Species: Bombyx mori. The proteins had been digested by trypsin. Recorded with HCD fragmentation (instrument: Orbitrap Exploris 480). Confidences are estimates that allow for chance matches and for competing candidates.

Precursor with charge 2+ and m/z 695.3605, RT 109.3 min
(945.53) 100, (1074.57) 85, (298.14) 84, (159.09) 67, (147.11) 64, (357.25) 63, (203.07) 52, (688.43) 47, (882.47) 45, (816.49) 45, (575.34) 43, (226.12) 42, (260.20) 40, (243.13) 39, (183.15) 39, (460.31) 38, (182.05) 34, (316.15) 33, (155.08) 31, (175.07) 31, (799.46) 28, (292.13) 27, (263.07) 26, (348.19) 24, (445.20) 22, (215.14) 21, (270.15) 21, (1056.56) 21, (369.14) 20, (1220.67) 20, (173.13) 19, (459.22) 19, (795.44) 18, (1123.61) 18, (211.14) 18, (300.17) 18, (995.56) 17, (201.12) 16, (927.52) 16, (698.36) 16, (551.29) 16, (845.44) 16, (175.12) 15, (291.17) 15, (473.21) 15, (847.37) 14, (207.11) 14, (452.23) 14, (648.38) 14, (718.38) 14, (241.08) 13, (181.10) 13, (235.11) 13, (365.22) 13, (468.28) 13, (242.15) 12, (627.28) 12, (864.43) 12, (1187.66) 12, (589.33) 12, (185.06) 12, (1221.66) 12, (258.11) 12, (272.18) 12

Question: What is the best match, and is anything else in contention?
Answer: DSLEEQLDSILK (prob. 99%)

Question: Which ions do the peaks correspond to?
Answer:
y8: 945.53
y9: 1074.57
b3-H2O: 298.14
y1: 147.11
b2: 203.07
y6: 688.43
y7: 816.49
y5: 575.34
y2: 260.20
internal LE: 243.13
y4: 460.31
b3: 316.15
a2: 175.07
y7-NH3: 799.46
b4: 445.20
internal LE-CO: 215.14
y9-H2O: 1056.56
internal SL-CO: 173.13
internal SL: 201.12
y8-H2O: 927.52
internal QL: 242.15
y10: 1187.66
b2-H2O: 185.06
internal EQ: 258.11

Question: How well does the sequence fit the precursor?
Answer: m/z calculated: 695.3590. Resulting error: +2.1 ppm.